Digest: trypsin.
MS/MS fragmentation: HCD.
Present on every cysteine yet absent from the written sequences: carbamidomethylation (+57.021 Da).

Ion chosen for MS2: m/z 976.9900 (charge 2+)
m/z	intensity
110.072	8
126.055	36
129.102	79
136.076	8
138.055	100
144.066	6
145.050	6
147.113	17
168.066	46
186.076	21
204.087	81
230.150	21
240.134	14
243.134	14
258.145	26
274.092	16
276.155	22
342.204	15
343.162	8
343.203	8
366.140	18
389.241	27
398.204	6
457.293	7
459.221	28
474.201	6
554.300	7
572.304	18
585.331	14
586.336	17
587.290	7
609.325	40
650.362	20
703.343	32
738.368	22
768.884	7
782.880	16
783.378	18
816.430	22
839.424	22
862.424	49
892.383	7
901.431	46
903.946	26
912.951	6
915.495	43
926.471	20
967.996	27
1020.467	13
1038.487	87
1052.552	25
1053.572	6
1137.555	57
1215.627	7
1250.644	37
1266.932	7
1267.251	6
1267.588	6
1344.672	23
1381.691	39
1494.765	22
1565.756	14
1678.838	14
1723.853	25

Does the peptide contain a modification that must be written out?
No modifications to list.

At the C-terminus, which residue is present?
Lysine (K).

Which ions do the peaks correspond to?
147.113: y(1) +K
276.155: y(2) +E
389.241: y(3) +L
609.325: y(5) +GY
738.368: y(6) +E
901.431: y(7) +Y
1038.487: y(8) +H
1137.555: y(9) +V
1250.644: y(10) +L
1381.691: y(11) +M
1494.765: y(12) +L
1723.853: y(15) +GGD
862.424: y(15)(2+)
926.471: y(16)(2+) +K
230.150: b(2) +TK
459.221: b(5) +GGD
572.304: b(6) +L
703.343: b(7) +M
816.430: b(8) +L
915.495: b(9) +V
1052.552: b(10) +H
1215.627: b(11) +Y
1344.672: b(12) +E
782.880: b(14)(2+) +GY
839.424: b(15)(2+) +L
903.946: b(16)(2+) +E
129.102: y(1)-18
258.145: y(2)-18
1020.467: y(8)-18
554.300: b(6)-18
967.996: precursor-18(2+)
243.134: int. LE
343.162: int. GGDL
110.072: immonium H
136.076: immonium Y
783.378: b(14)(2+) M+1

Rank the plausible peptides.
TKGGDLMLVHYEGYLEK 99%

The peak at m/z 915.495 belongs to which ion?
Ion: b(9). m/z: 915.495. Corresponds to the first 9 residues (TKGGDLMLV), charge 1+.

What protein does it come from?
Peptidyl-prolyl cis-trans isomerase FKBP14 (FKBP14, Q9NWM8), residues 42 to 58.